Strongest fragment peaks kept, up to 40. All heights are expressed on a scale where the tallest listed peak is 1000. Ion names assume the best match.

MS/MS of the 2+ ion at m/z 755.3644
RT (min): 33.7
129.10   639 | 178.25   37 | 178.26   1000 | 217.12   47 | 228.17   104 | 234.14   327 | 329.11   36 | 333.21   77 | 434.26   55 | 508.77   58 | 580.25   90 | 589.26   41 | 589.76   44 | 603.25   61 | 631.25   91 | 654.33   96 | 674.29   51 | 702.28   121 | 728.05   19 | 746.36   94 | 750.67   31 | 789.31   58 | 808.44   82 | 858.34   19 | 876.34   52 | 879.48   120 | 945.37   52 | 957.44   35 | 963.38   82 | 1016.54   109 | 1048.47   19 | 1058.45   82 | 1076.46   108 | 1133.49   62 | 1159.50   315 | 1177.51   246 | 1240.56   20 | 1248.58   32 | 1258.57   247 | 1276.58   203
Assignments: 234.14: y2 +KS, 333.21: y3 +V, 434.26: y4 +T, 808.44: y8, 879.48: y9 +A, 1016.54: y10 +H, 508.77: y10^2, 654.33: y13^2 +GSF, 631.25: b6, 702.28: b7 +A, 789.31: b8 +S, 876.34: b9 +S, 963.38: b10 +S, 1076.46: b11 +L, 1177.51: b12 +T, 589.26: b12^2, 1276.58: b13 +V, 217.12: y2-NH3, 329.11: b4-H2O, 858.34: b9-H2O, 945.37: b10-H2O, 1058.45: b11-H2O, 1159.50: b12-H2O, 580.25: b12-H2O^2, 1258.57: b13-H2O, 603.25: a6, 674.29: a7, 1048.47: a11, 1248.58: a13, 746.36: prec-H2O^2, 228.17: int. VK, 589.76: b12^2 isotope
Sequence: SDGSFHASSSLTVKS
Match confidence: firm
Cleavages seen: 10 of 14
Residues whose order the peaks leave open: S1-D2, G3-F5, K14-S15

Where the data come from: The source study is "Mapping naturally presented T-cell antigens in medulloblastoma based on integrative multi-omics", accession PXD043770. Source species: Homo sapiens. Sample conditions: material: brain tumor tissue; clinical group: medulloblastoma; extract: HLA class II immunoprecipitation (Tü39 and L243). No protease digestion was performed before the peptides were measured. Mass spectrometer: Orbitrap Fusion Lumos. Fragmentation method: HCD.